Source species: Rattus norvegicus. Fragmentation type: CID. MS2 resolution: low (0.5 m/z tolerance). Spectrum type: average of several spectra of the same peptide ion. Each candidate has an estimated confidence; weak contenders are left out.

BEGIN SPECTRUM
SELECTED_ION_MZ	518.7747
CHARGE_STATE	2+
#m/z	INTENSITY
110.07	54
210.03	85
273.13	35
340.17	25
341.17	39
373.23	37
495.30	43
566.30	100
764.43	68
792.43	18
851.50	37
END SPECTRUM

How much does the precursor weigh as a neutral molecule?
It is 1035.535 Da, since (m/z − 1.00728) × 2 gives that value.

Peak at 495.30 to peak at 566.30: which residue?
Subtraction gives 71.00, which matches the residue mass of alanine (A) (71.04).

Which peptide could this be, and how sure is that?
GQSPTAPGPPK
Confidence: firm
Close rivals: none found

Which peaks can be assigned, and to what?
b3 273.13; y3 341.17; y5 495.30; y6 566.30; y8 764.43; y9 851.50

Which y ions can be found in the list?
y3, y5, y6, y8 and y9.

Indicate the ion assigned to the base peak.
That peak, m/z 566.30, is y6: the last 6 residues (APGPPK), charge 1+.